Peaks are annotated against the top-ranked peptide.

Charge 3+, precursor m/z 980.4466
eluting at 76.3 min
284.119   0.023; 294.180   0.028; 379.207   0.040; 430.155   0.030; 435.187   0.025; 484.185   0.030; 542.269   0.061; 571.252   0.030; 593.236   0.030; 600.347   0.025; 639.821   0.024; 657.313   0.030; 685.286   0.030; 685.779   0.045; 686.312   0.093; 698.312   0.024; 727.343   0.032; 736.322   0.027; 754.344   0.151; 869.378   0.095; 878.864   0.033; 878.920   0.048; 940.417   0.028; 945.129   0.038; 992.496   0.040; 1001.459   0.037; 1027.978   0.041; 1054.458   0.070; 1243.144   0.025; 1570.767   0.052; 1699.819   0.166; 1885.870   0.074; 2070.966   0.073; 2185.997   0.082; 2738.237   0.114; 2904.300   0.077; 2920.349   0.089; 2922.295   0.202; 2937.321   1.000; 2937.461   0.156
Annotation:
379.207  y3 +FGR
542.269  y4 +Y
754.344  y6 +PD
869.378  y7 +D
435.187  y7(2+)
940.417  y8 +A
1054.458  y9 +N
685.286  y12(2+) +EGE
686.312  b6
1570.767  b14
1699.819  b15 +E
878.920  b16(2+) +G
1885.870  b17 +E
2070.966  b19 +NA
2185.997  b20 +D
484.185  b4-18
727.343  b13-18(2+)
430.155  int EGEN
Best candidate: EAWDALTDAQKELVEGENADPDYFGR (highly likely, 90%)
Modifications: none | Monoisotopic mass: 2938.3257 Da | Mass error: -2.6 ppm

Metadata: Proteins were cut into peptides with trypsin.